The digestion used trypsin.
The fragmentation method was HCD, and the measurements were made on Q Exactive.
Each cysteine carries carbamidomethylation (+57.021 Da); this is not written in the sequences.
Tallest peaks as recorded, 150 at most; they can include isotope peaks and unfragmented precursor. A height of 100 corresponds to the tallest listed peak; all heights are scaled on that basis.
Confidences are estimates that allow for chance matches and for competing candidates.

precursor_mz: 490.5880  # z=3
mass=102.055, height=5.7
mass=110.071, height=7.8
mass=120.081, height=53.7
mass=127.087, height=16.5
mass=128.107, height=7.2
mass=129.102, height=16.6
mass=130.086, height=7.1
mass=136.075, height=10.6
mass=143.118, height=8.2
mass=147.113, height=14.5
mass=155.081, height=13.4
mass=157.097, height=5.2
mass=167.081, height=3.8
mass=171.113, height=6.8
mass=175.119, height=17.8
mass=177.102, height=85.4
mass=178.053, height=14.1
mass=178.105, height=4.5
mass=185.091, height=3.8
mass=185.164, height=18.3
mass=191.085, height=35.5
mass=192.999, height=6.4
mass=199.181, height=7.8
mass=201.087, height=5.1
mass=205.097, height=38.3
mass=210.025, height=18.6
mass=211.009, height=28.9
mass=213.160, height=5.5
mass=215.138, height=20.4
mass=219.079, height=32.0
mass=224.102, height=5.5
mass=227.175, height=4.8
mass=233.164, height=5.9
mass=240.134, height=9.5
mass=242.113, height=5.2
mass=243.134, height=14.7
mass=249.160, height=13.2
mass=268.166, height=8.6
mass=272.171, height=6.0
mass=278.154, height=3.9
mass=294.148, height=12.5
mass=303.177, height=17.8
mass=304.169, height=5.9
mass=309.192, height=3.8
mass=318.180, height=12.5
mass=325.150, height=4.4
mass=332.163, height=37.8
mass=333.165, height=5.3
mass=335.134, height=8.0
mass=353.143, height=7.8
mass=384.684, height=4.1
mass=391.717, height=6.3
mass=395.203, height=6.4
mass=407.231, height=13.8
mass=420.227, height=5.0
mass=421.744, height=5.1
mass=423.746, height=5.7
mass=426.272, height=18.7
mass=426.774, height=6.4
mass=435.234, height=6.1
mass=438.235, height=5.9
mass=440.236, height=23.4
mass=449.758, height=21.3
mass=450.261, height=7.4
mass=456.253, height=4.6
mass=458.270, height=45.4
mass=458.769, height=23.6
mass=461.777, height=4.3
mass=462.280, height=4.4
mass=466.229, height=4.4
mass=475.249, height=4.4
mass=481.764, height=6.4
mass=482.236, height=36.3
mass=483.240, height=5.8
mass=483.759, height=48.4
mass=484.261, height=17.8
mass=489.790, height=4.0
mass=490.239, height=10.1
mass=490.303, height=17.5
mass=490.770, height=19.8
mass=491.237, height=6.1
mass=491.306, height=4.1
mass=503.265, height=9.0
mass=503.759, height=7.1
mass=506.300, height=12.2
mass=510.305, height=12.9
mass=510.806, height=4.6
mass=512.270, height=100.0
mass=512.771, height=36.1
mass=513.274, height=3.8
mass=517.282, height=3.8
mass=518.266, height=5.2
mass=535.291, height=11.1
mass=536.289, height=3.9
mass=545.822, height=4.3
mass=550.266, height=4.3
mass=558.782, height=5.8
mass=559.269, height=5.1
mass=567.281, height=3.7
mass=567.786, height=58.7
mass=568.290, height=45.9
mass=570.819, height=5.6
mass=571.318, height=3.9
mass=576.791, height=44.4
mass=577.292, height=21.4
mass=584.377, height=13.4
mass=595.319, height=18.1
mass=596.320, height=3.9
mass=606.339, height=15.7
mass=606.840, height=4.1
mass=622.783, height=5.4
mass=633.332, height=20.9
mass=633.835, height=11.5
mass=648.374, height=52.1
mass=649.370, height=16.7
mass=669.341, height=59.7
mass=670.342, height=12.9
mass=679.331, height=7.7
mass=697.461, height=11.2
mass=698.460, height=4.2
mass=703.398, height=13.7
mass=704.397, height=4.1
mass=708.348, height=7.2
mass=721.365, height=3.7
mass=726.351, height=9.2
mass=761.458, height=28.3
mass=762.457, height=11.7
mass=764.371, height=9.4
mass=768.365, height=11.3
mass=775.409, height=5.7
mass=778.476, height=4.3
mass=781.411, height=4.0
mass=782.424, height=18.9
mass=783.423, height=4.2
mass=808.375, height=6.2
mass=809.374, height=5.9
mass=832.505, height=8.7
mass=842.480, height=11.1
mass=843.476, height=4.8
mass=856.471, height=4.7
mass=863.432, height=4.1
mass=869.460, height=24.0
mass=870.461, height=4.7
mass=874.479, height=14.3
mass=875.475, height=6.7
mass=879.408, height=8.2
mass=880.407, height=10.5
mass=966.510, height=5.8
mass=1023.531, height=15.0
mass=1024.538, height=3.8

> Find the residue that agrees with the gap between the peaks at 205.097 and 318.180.
The difference is 113.083, which corresponds to leucine or isoleucine (L/I), residue mass 113.084.

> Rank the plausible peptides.
GFIEGPSLTQHQR
How sure: 99%

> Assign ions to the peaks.
- 102.055: imm. E
- 110.071: imm. H
- 120.081: imm. F
- 127.087: GP-CO internal
- 155.081: GP internal
- 157.097: PS-CO internal
- 167.081: PS-H2O internal
- 175.119: y1
- 177.102: a2
- 178.105: a2 isotope
- 185.091: PS internal
- 205.097: b2
- 215.138: LT internal
- 224.102: GPS-H2O internal
- 242.113: GPS internal
- 243.134: IE internal
- 303.177: y2
- 318.180: b3
- 391.717: y6 2+
- 435.234: y7 2+
- 440.236: y3
- 475.249: y8-NH3 2+
- 483.759: y8 2+
- 484.261: y8 2+ isotope
- 503.265: y9-H2O 2+
- 503.759: y9-NH3 2+
- 512.270: y9 2+
- 512.771: y9 2+ isotope
- 513.274: y9 2+ 2nd isotope
- 567.786: y10-H2O 2+
- 568.290: y10-H2O 2+ isotope
- 576.791: y10 2+
- 577.292: y10 2+ isotope
- 633.332: y11 2+
- 633.835: y11 2+ isotope
- 669.341: y5
- 670.342: y5 isotope
- 782.424: y6
- 783.423: y6 isotope
- 869.460: y7
- 870.461: y7 isotope
- 966.510: y8
- 1023.531: y9
- 1024.538: y9 isotope
Probable second peptide in the scan: M[Oxidation]AILQIM[Oxidation]K (2+), giving y1 147.113, b2 219.079, y2 294.148, b3 332.163, y3 407.231, y4 535.291, y5 648.374, y6 761.458